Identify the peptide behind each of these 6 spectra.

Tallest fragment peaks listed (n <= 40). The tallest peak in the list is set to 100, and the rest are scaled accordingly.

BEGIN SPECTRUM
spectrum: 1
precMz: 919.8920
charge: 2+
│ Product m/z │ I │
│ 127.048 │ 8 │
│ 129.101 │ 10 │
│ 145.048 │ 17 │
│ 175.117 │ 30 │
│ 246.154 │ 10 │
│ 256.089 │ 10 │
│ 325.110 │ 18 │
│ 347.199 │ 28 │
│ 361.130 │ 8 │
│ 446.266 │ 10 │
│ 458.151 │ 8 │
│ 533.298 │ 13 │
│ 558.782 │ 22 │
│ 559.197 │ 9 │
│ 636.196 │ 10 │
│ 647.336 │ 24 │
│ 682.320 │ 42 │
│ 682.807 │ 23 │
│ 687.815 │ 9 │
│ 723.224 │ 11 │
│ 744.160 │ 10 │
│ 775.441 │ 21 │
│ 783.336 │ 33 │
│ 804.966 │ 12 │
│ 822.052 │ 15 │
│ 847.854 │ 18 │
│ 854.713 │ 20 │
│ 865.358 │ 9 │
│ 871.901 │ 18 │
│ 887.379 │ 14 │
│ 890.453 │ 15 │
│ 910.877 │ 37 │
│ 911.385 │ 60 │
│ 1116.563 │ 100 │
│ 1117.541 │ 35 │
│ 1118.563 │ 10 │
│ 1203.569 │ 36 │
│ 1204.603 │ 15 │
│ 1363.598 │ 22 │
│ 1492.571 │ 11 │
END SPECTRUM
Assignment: GSESDC[Carbamidomethyl]SPEDKNSVTAR
How sure: high, 99%
Not ruled out: none
Explained intensity: 71%
Annotation: 175.117 = y1, 246.154 = y2, 347.199 = y3, 446.266 = y4, 533.298 = y5, 647.336 = y6, 775.441 = y7, 890.453 = y8, 1116.563 = y10, 558.782 = y10^2+, 1203.569 = y11, 1363.598 = y12, 682.320 = y12^2+, 783.336 = y14^2+, 847.854 = y15^2+, 361.130 = b4, 636.196 = b6, 723.224 = b7, 1492.571 = b14, 127.048 = b2-H2O, 256.089 = b3-H2O, 458.151 = b5-H2O, 910.877 = precursor-H2O^2+, 911.385 = precursor-NH3^2+

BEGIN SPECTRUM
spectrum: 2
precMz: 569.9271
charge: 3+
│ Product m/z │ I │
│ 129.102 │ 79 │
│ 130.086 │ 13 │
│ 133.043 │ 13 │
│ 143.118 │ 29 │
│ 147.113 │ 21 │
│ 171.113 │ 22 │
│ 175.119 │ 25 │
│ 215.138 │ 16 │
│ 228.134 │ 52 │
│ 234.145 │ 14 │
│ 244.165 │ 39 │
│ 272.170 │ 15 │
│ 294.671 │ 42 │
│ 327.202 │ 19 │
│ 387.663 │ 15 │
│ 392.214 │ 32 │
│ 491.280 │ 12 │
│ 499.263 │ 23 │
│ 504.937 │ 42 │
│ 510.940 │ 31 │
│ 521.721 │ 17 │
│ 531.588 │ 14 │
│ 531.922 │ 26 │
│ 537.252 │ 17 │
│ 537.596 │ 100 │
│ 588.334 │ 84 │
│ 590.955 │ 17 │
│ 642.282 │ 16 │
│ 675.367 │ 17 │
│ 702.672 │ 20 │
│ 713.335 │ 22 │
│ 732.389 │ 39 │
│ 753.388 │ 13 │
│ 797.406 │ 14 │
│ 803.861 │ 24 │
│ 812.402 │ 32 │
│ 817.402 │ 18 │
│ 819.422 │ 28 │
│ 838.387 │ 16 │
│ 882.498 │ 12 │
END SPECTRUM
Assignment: TPDRGDC[Carbamidomethyl]SSGSPVGTSK
How sure: high, 99%
Not ruled out: none
Explained intensity: 42%
Annotation: 147.113 = y1, 234.145 = y2, 392.214 = y4, 491.280 = y5, 588.334 = y6, 294.671 = y6^2+, 675.367 = y7, 732.389 = y8, 819.422 = y9, 803.861 = y16^2+, 642.282 = b6, 129.102 = y1-H2O, 130.086 = y1-NH3, 171.113 = a2, 133.043 = C(cam) immonium

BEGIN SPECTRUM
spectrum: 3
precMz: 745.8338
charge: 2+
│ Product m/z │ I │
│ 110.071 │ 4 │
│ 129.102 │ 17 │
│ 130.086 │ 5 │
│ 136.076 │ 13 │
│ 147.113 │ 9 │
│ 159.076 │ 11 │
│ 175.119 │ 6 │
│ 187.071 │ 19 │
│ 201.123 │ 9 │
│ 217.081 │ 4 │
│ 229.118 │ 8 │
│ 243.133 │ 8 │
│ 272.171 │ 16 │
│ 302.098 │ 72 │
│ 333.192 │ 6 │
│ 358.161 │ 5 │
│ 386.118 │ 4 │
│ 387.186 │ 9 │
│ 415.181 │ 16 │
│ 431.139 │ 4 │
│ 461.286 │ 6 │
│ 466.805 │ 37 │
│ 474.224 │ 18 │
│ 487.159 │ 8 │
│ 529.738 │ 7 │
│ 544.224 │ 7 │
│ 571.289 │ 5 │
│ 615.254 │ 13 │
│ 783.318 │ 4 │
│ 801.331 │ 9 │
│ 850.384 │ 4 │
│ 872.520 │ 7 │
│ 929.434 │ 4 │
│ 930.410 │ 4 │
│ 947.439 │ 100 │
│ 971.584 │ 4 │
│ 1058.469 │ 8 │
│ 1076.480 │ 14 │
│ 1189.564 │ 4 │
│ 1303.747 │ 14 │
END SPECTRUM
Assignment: DADLEPC[Carbamidomethyl]NDKWK
How sure: high, 99%
Not ruled out: none
Explained intensity: 77%
Annotation: 147.113 = y1, 333.192 = y2, 461.286 = y3, 850.384 = y6, 947.439 = y7, 474.224 = y7^2+, 1076.480 = y8, 1189.564 = y9, 187.071 = b2, 302.098 = b3, 415.181 = b4, 544.224 = b5, 129.102 = y1-H2O, 130.086 = y1-NH3, 929.434 = y7-H2O, 930.410 = y7-NH3, 1058.469 = y8-H2O, 529.738 = y8-H2O^2+, 159.076 = a2, 387.186 = a4, 201.123 = internal DL-CO, 229.118 = internal DL, 243.133 = internal LE, 358.161 = internal DLE, 487.159 = internal PC[Carbamidomethyl]ND, 615.254 = internal PC[Carbamidomethyl]NDK, 801.331 = internal PC[Carbamidomethyl]NDKW

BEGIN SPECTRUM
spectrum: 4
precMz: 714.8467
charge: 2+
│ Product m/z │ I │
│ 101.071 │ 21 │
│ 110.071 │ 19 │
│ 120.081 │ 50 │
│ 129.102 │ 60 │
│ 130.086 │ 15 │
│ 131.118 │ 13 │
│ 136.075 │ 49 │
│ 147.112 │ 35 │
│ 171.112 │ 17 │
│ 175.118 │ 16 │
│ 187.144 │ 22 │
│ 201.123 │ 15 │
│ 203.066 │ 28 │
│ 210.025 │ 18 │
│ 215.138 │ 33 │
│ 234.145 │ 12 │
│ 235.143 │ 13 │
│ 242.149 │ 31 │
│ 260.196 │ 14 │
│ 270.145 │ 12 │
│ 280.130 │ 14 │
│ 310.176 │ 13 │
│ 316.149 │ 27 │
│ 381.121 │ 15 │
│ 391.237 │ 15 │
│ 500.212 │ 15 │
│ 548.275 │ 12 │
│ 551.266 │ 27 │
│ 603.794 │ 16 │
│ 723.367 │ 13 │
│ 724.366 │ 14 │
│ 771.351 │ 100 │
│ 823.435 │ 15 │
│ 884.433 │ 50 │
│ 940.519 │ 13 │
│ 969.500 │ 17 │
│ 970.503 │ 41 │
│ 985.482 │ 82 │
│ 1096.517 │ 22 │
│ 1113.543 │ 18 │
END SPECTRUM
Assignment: SDLQTLGYC[Carbamidomethyl]MLK
How sure: high, 99%
Not ruled out: none
Explained intensity: 66%
Annotation: 147.112 = y1, 260.196 = y2, 391.237 = y3, 551.266 = y4, 771.351 = y6, 884.433 = y7, 985.482 = y8, 1113.543 = y9, 203.066 = b2, 316.149 = b3, 129.102 = y1-H2O, 130.086 = y1-NH3, 1096.517 = y9-NH3, 171.112 = internal LG, 187.144 = internal TL-CO, 215.138 = internal TL, 242.149 = internal LQ, 381.121 = internal GYC[Carbamidomethyl], 101.071 = Q immonium, 136.075 = Y immonium

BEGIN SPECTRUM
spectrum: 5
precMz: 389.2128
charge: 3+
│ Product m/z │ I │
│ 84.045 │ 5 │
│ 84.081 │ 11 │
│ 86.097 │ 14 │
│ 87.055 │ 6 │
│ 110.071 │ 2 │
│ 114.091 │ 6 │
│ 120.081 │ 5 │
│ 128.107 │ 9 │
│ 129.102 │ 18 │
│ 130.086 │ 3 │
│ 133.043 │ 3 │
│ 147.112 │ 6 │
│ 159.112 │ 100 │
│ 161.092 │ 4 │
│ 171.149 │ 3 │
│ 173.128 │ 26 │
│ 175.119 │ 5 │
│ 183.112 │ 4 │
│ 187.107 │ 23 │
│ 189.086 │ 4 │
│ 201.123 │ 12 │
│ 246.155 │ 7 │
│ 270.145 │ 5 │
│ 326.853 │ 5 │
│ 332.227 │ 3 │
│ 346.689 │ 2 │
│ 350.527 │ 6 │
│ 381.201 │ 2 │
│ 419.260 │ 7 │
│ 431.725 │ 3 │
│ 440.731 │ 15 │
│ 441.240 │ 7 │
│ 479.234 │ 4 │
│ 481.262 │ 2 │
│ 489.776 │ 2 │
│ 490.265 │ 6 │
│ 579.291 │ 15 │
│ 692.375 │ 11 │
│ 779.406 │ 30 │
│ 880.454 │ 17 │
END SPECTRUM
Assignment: SVVTSLC[Carbamidomethyl]SGKK
How sure: high, 99%
Not ruled out: none
Explained intensity: 84%
Annotation: 147.112 = y1, 332.227 = y3, 419.260 = y4, 579.291 = y5, 692.375 = y6, 346.689 = y6^2+, 779.406 = y7, 880.454 = y8, 440.731 = y8^2+, 490.265 = y9^2+, 187.107 = b2, 129.102 = y1-H2O, 130.086 = y1-NH3, 381.201 = y7-H2O^2+, 431.725 = y8-H2O^2+, 481.262 = y9-H2O^2+, 159.112 = a2, 161.092 = internal TS-CO, 173.128 = internal VT-CO, 183.112 = internal VT-H2O, 189.086 = internal TS, 201.123 = internal VT, 84.081 = K-NH3 immonium, 86.097 = L/I immonium, 133.043 = C(cam) immonium, 441.240 = y8^2+ M+1

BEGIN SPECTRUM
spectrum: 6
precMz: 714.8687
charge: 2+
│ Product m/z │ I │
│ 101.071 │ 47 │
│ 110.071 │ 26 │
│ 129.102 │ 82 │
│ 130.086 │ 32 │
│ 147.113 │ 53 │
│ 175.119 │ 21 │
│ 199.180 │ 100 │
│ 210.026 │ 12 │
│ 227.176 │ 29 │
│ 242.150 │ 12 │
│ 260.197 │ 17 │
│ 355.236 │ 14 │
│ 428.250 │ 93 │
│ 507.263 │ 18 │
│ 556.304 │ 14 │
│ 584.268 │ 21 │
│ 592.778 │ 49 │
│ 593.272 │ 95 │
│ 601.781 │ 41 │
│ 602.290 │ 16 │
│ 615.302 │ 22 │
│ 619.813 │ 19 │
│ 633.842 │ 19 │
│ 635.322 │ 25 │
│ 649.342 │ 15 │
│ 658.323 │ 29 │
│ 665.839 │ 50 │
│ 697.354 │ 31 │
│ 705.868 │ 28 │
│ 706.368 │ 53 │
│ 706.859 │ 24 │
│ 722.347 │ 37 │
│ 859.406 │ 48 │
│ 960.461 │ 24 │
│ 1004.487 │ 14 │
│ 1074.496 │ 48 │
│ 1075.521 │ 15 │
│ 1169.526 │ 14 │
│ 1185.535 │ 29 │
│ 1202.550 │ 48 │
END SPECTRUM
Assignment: LIQNTHSQSC[Carbamidomethyl]LK
How sure: high, 99%
Not ruled out: none
Explained intensity: 75%
Annotation: 147.113 = y1, 260.197 = y2, 507.263 = y4, 635.322 = y5, 722.347 = y6, 859.406 = y7, 960.461 = y8, 1074.496 = y9, 1202.550 = y10, 601.781 = y10^2+, 658.323 = y11^2+, 227.176 = b2, 355.236 = b3, 1169.526 = b10, 129.102 = y1-H2O, 130.086 = y1-NH3, 1185.535 = y10-NH3, 592.778 = y10-H2O^2+, 593.272 = y10-NH3^2+, 199.180 = a2, 705.868 = precursor-H2O^2+, 706.368 = precursor-NH3^2+, 242.150 = internal IQ, 101.071 = Q immonium, 110.071 = H immonium, 602.290 = y10^2+ M+1, 706.859 = precursor-NH3^2+ M+1

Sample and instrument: The biological material was derived from Mus musculus. The study asks how the transcription factor E2F6, a PRC1.6 subunit, targets DNA methylation silencing to germline genes in early mouse embryonic development. For the proteomics part, anti-HA immunoprecipitations from nuclear extracts of mouse embryonic stem cells stably expressing 3xHA-E2F6 were compared with immunoprecipitations from untransfected control cells to identify E2F6 interaction partners. MS instrument: Q Exactive Plus.